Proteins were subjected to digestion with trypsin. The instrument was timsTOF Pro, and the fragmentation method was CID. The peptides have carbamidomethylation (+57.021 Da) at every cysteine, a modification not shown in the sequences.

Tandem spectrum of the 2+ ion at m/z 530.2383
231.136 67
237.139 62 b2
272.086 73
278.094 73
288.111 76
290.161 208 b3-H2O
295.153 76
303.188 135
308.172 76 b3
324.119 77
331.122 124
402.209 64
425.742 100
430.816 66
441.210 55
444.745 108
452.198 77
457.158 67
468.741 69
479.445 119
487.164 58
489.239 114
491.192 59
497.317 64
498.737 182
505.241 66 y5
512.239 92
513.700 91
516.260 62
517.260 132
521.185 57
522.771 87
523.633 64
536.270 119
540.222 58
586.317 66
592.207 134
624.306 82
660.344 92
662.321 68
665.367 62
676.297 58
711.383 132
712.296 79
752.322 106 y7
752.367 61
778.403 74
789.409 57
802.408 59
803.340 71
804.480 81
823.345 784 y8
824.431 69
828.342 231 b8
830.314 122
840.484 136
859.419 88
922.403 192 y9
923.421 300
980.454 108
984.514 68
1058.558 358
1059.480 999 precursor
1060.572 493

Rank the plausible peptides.
HVACSSADGR
Est. probability: 99%

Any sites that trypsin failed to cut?
Count: 0.

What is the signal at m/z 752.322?
The m/z 752.322 peak is y7, meaning the last 7 residues (CSSADGR), charge 1+.

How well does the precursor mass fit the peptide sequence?
Compared with the calculated m/z (530.2354), the error amounts to +5.4 ppm.